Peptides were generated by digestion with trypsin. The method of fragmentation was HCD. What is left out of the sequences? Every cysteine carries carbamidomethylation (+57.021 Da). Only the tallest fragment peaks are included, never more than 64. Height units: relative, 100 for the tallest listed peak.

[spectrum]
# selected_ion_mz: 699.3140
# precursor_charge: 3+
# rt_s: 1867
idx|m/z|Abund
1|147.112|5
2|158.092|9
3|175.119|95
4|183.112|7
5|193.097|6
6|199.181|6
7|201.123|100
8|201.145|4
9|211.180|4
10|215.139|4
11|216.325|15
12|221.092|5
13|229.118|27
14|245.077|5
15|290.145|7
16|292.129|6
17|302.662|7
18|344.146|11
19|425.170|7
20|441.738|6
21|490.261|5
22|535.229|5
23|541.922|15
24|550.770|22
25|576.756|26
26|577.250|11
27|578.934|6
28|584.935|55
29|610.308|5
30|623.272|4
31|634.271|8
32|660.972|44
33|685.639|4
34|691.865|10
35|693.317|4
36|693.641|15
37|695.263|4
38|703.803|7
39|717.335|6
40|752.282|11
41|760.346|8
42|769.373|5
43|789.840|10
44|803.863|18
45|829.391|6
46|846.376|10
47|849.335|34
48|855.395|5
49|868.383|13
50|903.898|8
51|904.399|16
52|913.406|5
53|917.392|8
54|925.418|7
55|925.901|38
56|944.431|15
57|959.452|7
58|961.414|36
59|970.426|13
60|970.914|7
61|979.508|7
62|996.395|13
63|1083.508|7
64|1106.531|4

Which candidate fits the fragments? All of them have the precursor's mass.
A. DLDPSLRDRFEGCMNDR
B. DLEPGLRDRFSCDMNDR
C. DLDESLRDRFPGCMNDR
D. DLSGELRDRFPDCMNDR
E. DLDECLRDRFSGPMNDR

The answer is C, DLDESLRDRFPGCMNDR. Matched b and y fragment ions: 9 for A, 6 for B, 16 for C, 7 for D and 7 for E.

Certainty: confident
Fragment ions:
158.092 → y_1-17
175.119 → y_1
201.123 → a_2
229.118 → b_2
245.077 → internal DE
290.145 → y_2
344.146 → b_3
425.170 → y_7^2
535.229 → y_4
550.770 → b_9^2
576.756 → y_9^2
584.935 → y_14^3
634.271 → y_10^2
660.972 → y_16^3
693.317 → precursor-18^3
693.641 → precursor-17^3
695.263 → y_5
703.803 → y_11-17^2
752.282 → y_6
760.346 → y_12-17^2
803.863 → y_13-17^2
849.335 → y_7
868.383 → y_14-17^2
903.898 → b_15^2
904.399 → b_15^2 isotope
925.901 → y_15-17^2
944.431 → b_8
961.414 → b_16^2
996.395 → y_8
1083.508 → b_9-17